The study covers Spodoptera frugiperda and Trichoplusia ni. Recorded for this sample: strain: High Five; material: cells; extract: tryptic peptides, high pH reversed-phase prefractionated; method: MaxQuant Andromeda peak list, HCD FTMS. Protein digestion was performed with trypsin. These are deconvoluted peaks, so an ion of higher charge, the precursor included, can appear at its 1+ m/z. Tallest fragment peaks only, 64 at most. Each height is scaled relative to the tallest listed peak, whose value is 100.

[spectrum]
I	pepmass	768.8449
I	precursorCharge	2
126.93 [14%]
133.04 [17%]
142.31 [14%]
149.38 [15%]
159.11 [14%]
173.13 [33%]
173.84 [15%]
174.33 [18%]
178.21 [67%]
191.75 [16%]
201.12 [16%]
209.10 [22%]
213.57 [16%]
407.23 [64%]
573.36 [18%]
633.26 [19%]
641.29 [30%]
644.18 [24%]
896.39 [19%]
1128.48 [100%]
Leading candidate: TVAHTMAEEC[Carbamidomethyl]PYK
Probability: 90%
Alternatives: none
Monoisotopic mass: 1535.6749 Da
Error: +0.3 ppm
Explained intensity: 49%
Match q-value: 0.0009
Protein: Sequestosome-1-like isoform X1 (LOC113496361, A0A7E5VT66)
Location: 189-201
Measured neutral mass: 1535.675 Da
What each peak is: {"y(3)+": 407.23, "y(7)+": 896.39, "y(9)+": 1128.48, "b(2)+": 201.12, "a(2)+": 173.13, "int(AH)": 209.10, "imm C(cam)": 133.04}